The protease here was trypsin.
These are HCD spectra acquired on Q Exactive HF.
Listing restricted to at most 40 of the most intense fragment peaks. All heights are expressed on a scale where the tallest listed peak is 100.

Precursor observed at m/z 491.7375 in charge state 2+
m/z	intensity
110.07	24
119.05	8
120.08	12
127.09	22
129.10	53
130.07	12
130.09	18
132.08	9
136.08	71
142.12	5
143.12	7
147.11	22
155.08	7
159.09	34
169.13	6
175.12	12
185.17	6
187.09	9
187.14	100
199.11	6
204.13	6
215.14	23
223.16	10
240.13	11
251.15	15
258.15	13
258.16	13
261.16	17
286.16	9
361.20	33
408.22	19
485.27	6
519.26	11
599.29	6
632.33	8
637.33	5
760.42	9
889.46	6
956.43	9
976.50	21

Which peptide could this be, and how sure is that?
(-17.03)-QAYTQFGGK
Confidence in the match: almost certain, 99%

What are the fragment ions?
120.08 F immonium, 129.10 y1-H2O, 130.09 y1-NH3, 136.08 Y immonium, 147.11 y1, 155.08 a2, 204.13 y2, 261.16 y3, 408.22 y4, 519.26 y5-NH3, 637.33 y6
Likely co-fragmented peptide: TLVWSEKEQVEK [z=3] - 215.14 b2, 632.33 y5, 760.42 y6, 889.46 y7, 976.50 y8